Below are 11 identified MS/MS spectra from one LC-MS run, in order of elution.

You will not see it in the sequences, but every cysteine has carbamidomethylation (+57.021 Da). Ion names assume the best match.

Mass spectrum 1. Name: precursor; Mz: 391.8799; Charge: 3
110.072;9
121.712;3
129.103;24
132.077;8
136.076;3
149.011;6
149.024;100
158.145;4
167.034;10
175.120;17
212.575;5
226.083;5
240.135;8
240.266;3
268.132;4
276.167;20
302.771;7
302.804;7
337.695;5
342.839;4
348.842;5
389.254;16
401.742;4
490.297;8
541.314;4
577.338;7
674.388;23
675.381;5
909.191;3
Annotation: y1 +R at 175.120, y2 +T at 276.167, y3 +L at 389.254, y4 +T at 490.297, y5 +S at 577.338, y6 +P at 674.388, y6^2 at 337.695, y7^2 +K at 401.742, b2-17 at 226.083
Likeliest peptide: NQEKPSTLTR
Probability correct: 0.99
Modifications: none; Error: +2.5 ppm

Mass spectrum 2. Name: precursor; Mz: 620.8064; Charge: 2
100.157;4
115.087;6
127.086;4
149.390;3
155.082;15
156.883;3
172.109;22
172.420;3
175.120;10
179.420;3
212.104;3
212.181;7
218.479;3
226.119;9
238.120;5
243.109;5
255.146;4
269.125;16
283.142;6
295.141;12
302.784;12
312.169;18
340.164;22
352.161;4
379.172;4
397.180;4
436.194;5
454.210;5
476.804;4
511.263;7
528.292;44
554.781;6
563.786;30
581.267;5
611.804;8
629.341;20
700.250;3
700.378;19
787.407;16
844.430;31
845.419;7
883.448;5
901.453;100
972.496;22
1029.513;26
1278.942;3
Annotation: y1 +R at 175.120, y5 at 528.292, y6 +T at 629.341, y7 +A at 700.378, y8 +S at 787.407, y9 +G at 844.430, y10 +G at 901.453, y11 +A at 972.496, y12 +G at 1029.513, y13^2 +P at 563.786, b3 +GGP at 212.104, b4 +G at 269.125, b5 +A at 340.164, b6 +G at 397.180, b7 +G at 454.210, y5-17 at 511.263, y10-18 at 883.448, y13-18^2 at 554.781, b6-18 at 379.172, b7-18 at 436.194, a5 at 312.169, precursor-18^2 at 611.804, int GP-28 at 127.086, int GP at 155.082, int PGA at 226.119, int GAGG at 243.109, int GPGA at 283.142
Likeliest peptide: GGPGAGGSATPGAQR
Probability correct: 0.99
Modifications: none; Error: +2.1 ppm

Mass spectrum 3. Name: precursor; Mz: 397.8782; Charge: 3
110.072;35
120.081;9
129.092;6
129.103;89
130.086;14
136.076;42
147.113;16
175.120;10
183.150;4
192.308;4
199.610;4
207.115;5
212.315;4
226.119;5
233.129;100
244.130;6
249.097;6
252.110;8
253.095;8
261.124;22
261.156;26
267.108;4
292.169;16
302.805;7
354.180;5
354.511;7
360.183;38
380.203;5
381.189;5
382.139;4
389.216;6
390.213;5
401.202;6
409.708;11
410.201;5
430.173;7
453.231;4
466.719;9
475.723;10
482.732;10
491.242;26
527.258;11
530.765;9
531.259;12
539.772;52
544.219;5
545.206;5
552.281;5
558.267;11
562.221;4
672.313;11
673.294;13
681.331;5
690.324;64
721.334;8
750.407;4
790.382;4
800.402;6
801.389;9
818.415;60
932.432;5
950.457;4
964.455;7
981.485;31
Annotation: y1 +K at 147.113, y2 +N at 261.156, y3^2 +H at 199.610, y4 +E at 527.258, y5 +Y at 690.324, y6 +K at 818.415, y6^2 at 409.708, y7 +Y at 981.485, y7^2 at 491.242, y8^2 +P at 539.772, y8^3 at 360.183, y1-18 at 129.103, y1-17 at 130.086, y2-17 at 244.130, y3-18 at 380.203, y3-17 at 381.189, y5-18 at 672.313, y5-17 at 673.294, y6-18 at 800.402, y6-17 at 801.389, y6-17^2 at 401.202, y7-17 at 964.455, y7-17^2 at 482.732, y8-18^2 at 530.765, y8-17^2 at 531.259, a2 at 183.150, int PY-28 at 233.129, int EH-18 at 249.097, int HN at 252.110, int PY at 261.124, int EH at 267.108, int PYK at 389.216, int YEH at 430.173, int YEHN at 544.219, int PYKY at 552.281, int KYEH at 558.267, Imm-H at 110.072, Imm-Y at 136.076
Likeliest peptide: IPYKYEHNK
Probability correct: 0.99
Modifications: none; Error: +3.7 ppm

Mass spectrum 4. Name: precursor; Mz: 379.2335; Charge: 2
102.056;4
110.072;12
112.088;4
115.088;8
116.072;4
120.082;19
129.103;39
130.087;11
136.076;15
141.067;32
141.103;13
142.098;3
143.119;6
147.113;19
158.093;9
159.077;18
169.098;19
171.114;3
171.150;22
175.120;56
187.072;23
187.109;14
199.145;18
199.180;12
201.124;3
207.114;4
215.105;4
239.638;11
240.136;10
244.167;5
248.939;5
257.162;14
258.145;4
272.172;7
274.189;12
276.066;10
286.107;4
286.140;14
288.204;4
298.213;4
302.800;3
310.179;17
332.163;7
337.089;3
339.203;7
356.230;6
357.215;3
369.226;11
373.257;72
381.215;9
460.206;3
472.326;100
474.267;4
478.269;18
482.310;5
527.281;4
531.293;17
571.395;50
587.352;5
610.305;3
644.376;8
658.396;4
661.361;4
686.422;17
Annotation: y1 +R at 175.120, y2 +V at 274.189, y3 +V at 373.257, y4 +V at 472.326, y5 +V at 571.395, y6 +D at 686.422, b2 +AD at 187.072, b3 +V at 286.140, y1-17 at 158.093, y2-17 at 257.162, y3-17 at 356.230, a2 at 159.077, a3 at 258.145, int VV-28 at 171.150, int DV-28 at 187.109, int VV at 199.145, int DV at 215.105, int VVV at 298.213, Imm-R-17 at 112.088
Likeliest peptide: ADVVVVR
Probability correct: 0.99
Modifications: none; Error: +4.0 ppm

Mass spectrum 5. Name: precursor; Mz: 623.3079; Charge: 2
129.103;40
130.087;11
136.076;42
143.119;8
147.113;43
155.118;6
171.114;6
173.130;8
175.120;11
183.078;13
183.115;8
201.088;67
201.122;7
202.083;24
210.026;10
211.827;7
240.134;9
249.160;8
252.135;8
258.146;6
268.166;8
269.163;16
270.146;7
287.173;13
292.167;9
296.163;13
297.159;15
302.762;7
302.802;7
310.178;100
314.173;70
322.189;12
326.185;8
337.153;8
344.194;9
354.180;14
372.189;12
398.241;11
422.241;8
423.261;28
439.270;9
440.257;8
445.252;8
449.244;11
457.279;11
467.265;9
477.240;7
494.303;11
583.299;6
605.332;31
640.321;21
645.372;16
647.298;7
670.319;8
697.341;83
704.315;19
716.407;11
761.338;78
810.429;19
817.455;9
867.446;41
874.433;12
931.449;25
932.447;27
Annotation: y1 +R at 175.120, y7 at 647.298, y8 +G at 704.315, y9 +G at 761.338, y10 +L at 874.433, y11 +G at 931.449, b3 +GGS at 202.083, b5 +LG at 372.189, y7-64 at 583.299, y8-64 at 640.321, y9-64 at 697.341, y10-64 at 810.429, y11-64 at 867.446, b4-18 at 297.159, b5-18 at 354.180, b6-18 at 467.265, a5 at 344.194, y11+i at 932.447
Likeliest peptide: GGSLGLGGGGGM(ox)GPR
Probability correct: 0.99
Modifications: oxidation on M12; Error: +6.5 ppm

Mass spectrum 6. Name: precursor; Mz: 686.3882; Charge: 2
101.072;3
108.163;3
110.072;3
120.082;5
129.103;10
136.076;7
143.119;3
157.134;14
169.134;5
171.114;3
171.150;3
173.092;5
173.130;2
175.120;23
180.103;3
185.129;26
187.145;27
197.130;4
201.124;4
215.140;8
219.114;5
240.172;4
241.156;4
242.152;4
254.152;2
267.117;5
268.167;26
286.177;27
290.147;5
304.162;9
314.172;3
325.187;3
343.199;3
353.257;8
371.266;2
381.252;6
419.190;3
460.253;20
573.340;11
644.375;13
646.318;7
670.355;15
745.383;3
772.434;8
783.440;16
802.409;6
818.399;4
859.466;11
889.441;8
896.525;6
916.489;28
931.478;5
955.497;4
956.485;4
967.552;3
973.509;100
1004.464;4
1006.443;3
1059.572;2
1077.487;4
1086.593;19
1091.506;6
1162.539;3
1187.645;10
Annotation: y1 +R at 175.120, y2 +D at 290.147, y4 +GL at 460.253, y5 +L at 573.340, y6 +A at 644.375, y7 +Q at 772.434, y8 +S at 859.466, y9 +G at 916.489, y10 +G at 973.509, y11 +L at 1086.593, y12 +T at 1187.645, b2 +LA at 185.129, b3 +T at 286.177, y10-18 at 955.497, y10-17 at 956.485, b3-18 at 268.167, b4-18 at 381.252, a2 at 157.134, int LG-28 at 143.119, int LG at 171.114, int AT at 173.092, int TL-28 at 187.145, int TL-18 at 197.130, int TL at 215.140, int ALG at 242.152, int ATLG at 343.199, Imm-Q at 101.072
Likeliest peptide: LATLGGSQALGLDR
Probability correct: 0.99
Modifications: none; Error: +7.3 ppm

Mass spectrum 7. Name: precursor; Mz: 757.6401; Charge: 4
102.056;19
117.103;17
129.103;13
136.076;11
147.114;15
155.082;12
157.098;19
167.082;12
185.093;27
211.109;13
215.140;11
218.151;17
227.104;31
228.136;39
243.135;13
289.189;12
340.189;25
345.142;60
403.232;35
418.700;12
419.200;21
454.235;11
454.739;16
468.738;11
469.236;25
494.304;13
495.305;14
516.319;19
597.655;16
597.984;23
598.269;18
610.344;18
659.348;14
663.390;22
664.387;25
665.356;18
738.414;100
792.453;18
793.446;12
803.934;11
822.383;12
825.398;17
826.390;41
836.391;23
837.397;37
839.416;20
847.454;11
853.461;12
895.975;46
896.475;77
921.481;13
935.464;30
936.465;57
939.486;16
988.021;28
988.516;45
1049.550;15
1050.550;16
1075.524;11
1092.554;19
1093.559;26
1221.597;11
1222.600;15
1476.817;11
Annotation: y5 at 610.344, y7 +DK at 853.461, y13^2 at 738.414, y14^2 +M at 803.934, y15^2 +S at 847.454, y16^2 +P at 895.975, y16^3 at 597.655, y17^2 +S at 939.486, y18^2 +P at 988.021, b2 +VQ at 228.136, b4 +PE at 454.235, b7 +IEE at 825.398, y20-17^2 at 1093.559, y22-17^2 at 1222.600, b2-17 at 211.109, b8-17 at 921.481, int PEI at 340.189, int PEIE at 469.236, int PSMPGQ at 598.269, Imm-E at 102.056, y16^3+i at 597.984, y16^2+i at 896.475, y18^2+i at 988.516
Likeliest peptide: VQPEIEELDPSPSMPGQQVLDKHQLGR
Probability correct: 0.90
Modifications: none; Error: +6.0 ppm

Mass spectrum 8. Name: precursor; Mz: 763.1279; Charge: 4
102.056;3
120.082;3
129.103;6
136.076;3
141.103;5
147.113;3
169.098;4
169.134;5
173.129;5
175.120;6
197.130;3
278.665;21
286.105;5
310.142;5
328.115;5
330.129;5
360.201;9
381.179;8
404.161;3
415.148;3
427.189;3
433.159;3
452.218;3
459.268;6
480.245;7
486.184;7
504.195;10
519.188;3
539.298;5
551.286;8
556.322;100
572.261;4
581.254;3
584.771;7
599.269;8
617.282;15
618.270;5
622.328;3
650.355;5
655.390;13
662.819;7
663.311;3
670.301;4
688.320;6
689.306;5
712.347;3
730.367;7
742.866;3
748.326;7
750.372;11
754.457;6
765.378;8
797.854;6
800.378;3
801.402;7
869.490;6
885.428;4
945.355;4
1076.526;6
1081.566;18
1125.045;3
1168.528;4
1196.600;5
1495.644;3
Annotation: y1 +R at 175.120, y3 +GQ at 360.201, y4 +V at 459.268, y5 +P at 556.322, y5^2 at 278.665, y6 +V at 655.390, y7 +V at 754.457, y8 +D at 869.490, y10 +PD at 1081.566, y11 +D at 1196.600, y13^2 +CK at 742.866, y14^2 +D at 800.378, y16^2 +AV at 885.428, y20^2 at 1076.526, y21^2 +P at 1125.045, y21^3 at 750.372, b4 at 433.159, b5 +A at 504.195, b6 +L at 617.282, b7 +I at 730.367, b8 +A at 801.402, y5-17 at 539.298, b3-18 at 286.105, b4-18 at 415.148, b5-18 at 486.184, b6-18 at 599.269, b7-18 at 712.347, int AP-28 at 141.103, int AP at 169.098, int VP-28 at 169.134, int VP at 197.130, int PPD at 310.142, int DPD at 328.115, int EEA at 330.129, int APPD at 381.179, int DCK at 404.161, int PPDAV at 480.245, int DCKD at 519.188, int PPDAVA at 551.286, Imm-E at 102.056
Likeliest peptide: SSEEALIAPPDAVAVDCKDPDDVVPVGQR
Probability correct: 0.99
Modifications: only the fixed ones; Error: +3.8 ppm

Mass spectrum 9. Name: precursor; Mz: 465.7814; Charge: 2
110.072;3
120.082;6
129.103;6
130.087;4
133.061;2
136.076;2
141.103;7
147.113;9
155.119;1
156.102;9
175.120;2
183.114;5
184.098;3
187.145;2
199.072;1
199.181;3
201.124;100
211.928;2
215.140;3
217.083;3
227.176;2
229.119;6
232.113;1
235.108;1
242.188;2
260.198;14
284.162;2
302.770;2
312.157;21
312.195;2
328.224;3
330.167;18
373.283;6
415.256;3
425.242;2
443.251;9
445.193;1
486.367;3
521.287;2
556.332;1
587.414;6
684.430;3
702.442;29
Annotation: y1 +K at 147.113, y2 +L at 260.198, y3 +I at 373.283, y4 +L at 486.367, y5 +T at 587.414, y6 +D at 702.442, b2 +DI at 229.119, b4 +DT at 445.193, y1-18 at 129.103, y1-17 at 130.087, y2-18 at 242.188, y6-18 at 684.430, a2 at 201.124, int TL-28 at 187.145, int DT-18 at 199.072, int LI-28 at 199.181, int TL at 215.140, int DT at 217.083, int LI at 227.176, int IDT-18 at 312.157, int TLI at 328.224, int IDT at 330.167, int IDTL at 443.251
Likeliest peptide: DIDTLILK
Probability correct: 0.99
Modifications: none; Error: +5.3 ppm

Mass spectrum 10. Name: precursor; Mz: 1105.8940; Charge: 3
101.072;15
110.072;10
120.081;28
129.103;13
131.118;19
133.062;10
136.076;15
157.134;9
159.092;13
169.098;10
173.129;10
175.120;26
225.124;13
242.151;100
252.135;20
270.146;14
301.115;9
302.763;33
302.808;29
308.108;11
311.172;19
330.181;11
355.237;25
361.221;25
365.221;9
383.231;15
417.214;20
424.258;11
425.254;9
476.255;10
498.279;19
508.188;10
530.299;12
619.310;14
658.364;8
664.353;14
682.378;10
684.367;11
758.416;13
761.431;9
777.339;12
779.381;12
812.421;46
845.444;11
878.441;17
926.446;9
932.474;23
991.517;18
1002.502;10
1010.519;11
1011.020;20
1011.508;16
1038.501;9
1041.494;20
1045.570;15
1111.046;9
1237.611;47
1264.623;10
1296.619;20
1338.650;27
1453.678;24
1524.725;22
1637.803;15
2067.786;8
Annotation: y1 +R at 175.120, y3 +SV at 361.221, y4 +H at 498.279, y5 +W at 684.367, y7 +GA at 812.421, y9 +ND at 1041.494, y11 +PV at 1237.611, y11^2 at 619.310, y12 +T at 1338.650, y13 +D at 1453.678, y14 +A at 1524.725, y15 +L at 1637.803, y19^2 at 1010.519, b2 +LQ at 242.151, b3 +L at 355.237, b11 at 1296.619, b2-17 at 225.124, b4-18 at 424.258, b6-18 at 658.364, int PA at 169.098, int PAT-18 at 252.135, int PAT at 270.146, int FC at 308.108, int PVN at 311.172, int PATL at 383.231, int QLSF at 476.255, int FCAE at 508.188, Imm-Q at 101.072, Imm-H at 110.072, Imm-F at 120.081, Imm-W at 159.092, y19^2+i at 1011.020
Likeliest peptide: LQLSFSIFCAEPATLLADTPVNDGAWHSVR
Probability correct: 0.90
Modifications: only the fixed ones; Error: +6.3 ppm

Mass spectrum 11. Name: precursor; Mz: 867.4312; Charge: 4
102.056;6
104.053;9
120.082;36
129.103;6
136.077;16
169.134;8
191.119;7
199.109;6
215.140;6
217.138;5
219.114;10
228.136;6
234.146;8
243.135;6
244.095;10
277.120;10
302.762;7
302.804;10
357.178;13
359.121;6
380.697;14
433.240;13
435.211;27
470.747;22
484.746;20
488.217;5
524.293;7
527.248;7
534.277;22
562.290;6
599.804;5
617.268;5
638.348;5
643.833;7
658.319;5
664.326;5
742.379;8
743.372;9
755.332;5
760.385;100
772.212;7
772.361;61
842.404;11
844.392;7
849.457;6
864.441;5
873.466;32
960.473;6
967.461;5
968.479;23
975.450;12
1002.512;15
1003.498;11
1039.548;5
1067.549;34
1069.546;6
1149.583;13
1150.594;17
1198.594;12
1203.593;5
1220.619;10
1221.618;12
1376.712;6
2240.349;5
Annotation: y2 +SK at 234.146, y4 +AQ at 433.240, y5 +E at 562.290, y7 +PT at 760.385, y7^2 at 380.697, y8 +L at 873.466, y9 +E at 1002.512, y10 +F at 1149.583, y11 +A at 1220.619, y13 +GV at 1376.712, b6 at 658.319, b7 +N at 772.361, b8^2 +P at 435.211, b9 +V at 968.479, b9^2 at 484.746, b10 +V at 1067.549, b10^2 at 534.277, b11 +M at 1198.594, b11^2 at 599.804, b15^2 at 842.404, y1-18 at 129.103, y7-18 at 742.379, y11-17 at 1203.593, b7-17 at 755.332, int AF-28 at 191.119, int PT at 199.109, int LE-28 at 215.140, int AF at 219.114, int GVA at 228.136, int LE at 243.135, int EN at 244.095, int FE at 277.120, int LEN at 357.178, int MLEN at 488.217, int PTEAQ at 527.248, Imm-E at 102.056, Imm-M at 104.053, Imm-F at 120.082, Imm-Y at 136.077, y10+i at 1150.594, y11+i at 1221.618
Likeliest peptide: SAIRDDNPVVMLENELMYGVAFELPTEAQSK
Probability correct: 0.99
Modifications: none; Error: +4.6 ppm

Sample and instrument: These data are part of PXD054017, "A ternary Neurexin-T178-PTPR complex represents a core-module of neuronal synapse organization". The study's record names Mus musculus and Rattus norvegicus. The digestion used trypsin. Precursors were fragmented using HCD.